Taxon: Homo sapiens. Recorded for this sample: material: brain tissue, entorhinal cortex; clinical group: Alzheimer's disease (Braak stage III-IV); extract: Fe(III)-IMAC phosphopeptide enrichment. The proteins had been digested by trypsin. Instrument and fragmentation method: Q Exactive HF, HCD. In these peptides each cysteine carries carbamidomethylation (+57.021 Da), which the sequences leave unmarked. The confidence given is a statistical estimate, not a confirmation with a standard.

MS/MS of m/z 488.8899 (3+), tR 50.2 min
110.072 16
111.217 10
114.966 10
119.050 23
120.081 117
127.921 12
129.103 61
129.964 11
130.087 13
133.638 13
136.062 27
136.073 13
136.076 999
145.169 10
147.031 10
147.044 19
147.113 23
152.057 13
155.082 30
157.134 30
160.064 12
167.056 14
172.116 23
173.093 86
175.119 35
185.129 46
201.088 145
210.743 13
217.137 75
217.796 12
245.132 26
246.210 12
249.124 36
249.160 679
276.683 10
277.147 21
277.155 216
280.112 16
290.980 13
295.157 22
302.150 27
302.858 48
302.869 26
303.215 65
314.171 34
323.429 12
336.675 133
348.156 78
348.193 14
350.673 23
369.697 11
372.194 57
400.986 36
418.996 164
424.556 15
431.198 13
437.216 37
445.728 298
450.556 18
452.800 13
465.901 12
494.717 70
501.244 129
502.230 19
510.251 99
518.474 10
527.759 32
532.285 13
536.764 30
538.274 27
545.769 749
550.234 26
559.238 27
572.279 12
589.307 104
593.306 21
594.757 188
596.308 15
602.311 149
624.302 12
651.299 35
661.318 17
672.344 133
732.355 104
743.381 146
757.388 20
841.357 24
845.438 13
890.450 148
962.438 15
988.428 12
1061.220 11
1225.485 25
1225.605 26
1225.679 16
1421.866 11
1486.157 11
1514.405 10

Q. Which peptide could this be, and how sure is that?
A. YLAEFAT[+79.9663]GNDRK - almost certain, 99%

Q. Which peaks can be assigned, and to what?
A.
  120.081 imm. F
  129.103 y1-H2O
  130.087 y1-NH3
  136.076 imm. Y
  147.113 y1
  157.134 int LA-CO
  173.093 int AE-CO
  185.129 int LA
  201.088 int AE
  249.160 a2
  277.155 b2
  295.157 y5++
  303.215 y2
  314.171 int LAE
  336.675 y6-H3PO4++
  348.156 int AEF
  348.193 b3
  372.194 y7-H3PO4++
  445.728 y8-H3PO4++
  494.717 y8++
  510.251 y9-H3PO4++
  532.285 y4
  545.769 y10-H3PO4++
  550.234 y9-H2O++
  559.238 y9++
  572.279 y5-NH3
  589.307 y5
  594.757 y10++
  596.308 a5
  602.311 y11-H3PO4++
  624.302 b5
  651.299 y11++
  672.344 y6-H3PO4
  743.381 y7-H3PO4
  841.357 y7
  890.450 y8-H3PO4
  988.428 y8

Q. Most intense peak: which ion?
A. Peak at m/z 136.076, assigned imm. Y: the immonium ion of tyrosine.

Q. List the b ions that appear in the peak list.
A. b2, b3 and b5.

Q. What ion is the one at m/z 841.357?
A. m/z 841.357 = y7; the last 7 residues (ATGNDRK), charge 1+.

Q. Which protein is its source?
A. 14-3-3 protein epsilon (YWHAE, P62258), residues 131 to 142.